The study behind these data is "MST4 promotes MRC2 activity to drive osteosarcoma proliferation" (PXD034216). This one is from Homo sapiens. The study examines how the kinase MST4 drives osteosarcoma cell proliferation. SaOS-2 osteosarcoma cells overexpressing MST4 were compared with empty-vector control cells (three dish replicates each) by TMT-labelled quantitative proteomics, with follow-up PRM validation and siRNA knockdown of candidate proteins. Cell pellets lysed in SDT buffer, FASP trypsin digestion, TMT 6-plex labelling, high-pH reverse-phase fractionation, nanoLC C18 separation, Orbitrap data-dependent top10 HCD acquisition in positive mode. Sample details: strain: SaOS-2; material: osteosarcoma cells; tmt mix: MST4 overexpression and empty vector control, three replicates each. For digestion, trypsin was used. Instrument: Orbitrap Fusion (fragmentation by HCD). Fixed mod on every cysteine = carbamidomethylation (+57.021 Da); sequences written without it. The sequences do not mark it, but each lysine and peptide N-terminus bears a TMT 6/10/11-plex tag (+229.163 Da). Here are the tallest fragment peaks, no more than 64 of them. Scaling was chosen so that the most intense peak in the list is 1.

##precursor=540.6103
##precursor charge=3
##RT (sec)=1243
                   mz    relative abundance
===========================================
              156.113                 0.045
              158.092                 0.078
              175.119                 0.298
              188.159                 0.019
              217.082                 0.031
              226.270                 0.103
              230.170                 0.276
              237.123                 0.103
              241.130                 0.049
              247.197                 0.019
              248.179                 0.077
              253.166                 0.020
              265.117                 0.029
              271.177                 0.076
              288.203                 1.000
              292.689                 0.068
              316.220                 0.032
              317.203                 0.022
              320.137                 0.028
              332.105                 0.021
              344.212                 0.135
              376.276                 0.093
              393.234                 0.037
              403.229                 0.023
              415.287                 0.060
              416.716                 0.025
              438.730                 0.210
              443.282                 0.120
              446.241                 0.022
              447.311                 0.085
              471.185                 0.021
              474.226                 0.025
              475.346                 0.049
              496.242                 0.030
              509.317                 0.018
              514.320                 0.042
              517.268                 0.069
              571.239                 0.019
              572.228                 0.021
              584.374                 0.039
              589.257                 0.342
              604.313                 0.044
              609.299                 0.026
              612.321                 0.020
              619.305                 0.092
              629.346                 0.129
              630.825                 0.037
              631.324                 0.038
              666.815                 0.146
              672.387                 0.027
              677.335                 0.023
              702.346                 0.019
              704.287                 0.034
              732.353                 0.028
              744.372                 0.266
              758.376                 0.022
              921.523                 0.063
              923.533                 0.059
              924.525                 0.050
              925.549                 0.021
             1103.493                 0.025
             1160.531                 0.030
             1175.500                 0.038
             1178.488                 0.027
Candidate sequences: {"NVADDTRSEDLR": "99%"}
Formula: C62[13C]4H111N20[15N]O26
Calculated monoisotopic mass: 1618.8114 Da
Precursor mass error: -1.4 ppm
Explained intensity: 61%
Bonds covered: 9 of 11
Protein match: Serine/arginine-rich splicing factor 10 (SRSF10, O75494)
Location: 16-27
Protein's organism: Homo sapiens
Observed mass: 1618.809 Da
Residues the ladder does not order: T6-R7, S8-E9
What each peak is: y(1)-17 = 158.09; y(1) = 175.12; int. DT = 217.08; cleaved tag = 230.17; y(2)-17 = 271.18; y(2) = 288.20; a(1) = 316.22; b(1) = 344.21; y(3) = 403.23; a(2) = 415.29; y(7)^2+ = 438.73; b(2) = 443.28; y(8)^2+ = 496.24; b(3) = 514.32; b(9)^2+ = 609.30; b(4)-17 = 612.32; y(5) = 619.31; b(4) = 629.35; b(10)^2+ = 666.82; b(5) = 744.37; y(6)-17 = 758.38